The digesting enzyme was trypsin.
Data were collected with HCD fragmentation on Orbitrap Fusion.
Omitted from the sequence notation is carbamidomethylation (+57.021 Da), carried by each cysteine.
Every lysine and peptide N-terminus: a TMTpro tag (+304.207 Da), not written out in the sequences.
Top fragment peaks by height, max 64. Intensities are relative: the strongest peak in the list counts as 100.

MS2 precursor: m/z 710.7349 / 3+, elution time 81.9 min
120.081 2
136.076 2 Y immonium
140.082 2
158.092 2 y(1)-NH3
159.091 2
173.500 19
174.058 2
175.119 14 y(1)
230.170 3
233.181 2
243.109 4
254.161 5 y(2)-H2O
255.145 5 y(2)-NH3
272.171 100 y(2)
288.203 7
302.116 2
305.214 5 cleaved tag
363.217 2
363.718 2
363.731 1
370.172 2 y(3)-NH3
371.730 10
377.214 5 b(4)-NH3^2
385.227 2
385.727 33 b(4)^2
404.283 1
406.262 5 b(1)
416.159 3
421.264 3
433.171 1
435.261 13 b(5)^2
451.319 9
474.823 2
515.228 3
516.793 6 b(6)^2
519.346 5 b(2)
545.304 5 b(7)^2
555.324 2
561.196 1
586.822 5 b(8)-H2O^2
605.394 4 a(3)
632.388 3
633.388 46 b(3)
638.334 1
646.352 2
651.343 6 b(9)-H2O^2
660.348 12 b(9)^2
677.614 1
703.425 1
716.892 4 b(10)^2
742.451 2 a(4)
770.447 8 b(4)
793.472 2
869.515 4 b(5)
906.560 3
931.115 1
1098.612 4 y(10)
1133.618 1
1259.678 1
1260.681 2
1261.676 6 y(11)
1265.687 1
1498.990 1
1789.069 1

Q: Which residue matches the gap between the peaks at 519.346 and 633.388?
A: Observed difference: 114.042. Matching residue: asparagine (N). Residue mass: 114.043.

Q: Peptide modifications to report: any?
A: No reportable modification.

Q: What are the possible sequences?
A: TLNHVYGTELVVLDPR
Reliability: high, 99%

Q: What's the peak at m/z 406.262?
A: The peak at m/z 406.262 is assigned to b(1), which represents the first residue (T), charge 1+.